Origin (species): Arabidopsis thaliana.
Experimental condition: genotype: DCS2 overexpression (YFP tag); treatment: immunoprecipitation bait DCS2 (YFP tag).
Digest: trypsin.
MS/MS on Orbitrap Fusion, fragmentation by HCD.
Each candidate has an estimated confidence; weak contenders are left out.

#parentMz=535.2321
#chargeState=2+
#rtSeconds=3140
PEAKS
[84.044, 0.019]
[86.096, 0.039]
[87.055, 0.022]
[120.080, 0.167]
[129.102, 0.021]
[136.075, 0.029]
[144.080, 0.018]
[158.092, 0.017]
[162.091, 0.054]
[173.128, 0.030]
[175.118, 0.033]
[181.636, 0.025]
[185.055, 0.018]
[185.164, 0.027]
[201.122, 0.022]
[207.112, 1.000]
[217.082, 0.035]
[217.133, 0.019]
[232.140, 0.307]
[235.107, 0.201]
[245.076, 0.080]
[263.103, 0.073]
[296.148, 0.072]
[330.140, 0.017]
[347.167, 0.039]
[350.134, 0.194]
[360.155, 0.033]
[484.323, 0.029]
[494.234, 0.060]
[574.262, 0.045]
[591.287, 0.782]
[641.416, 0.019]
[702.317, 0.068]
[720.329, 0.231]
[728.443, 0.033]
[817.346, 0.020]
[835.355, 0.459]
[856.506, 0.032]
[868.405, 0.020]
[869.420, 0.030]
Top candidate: SFDEPFDGR, very high
Formula: C47H64N12O17
Calculated mass: 1068.4512 Da
Precursor mass error: -1.5 ppm
Matched intensity: 89%
Backbone bonds with an ion: 7 of 8
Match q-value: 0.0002
Precursor neutral mass: 1068.450 Da
Peak annotations:
84.044,immonium E-H2O
120.080,immonium F
158.092,y1-NH3
175.118,y1
207.112,a2
217.082,DE-CO internal
232.140,y2
235.107,b2
245.076,DE internal
263.103,FD internal
296.148,y5++
330.140,y3-NH3
347.167,y3
350.134,b3
360.155,PFD internal
494.234,y4
574.262,y5-NH3
591.287,y5
702.317,y6-H2O
720.329,y6
817.346,y7-H2O
835.355,y7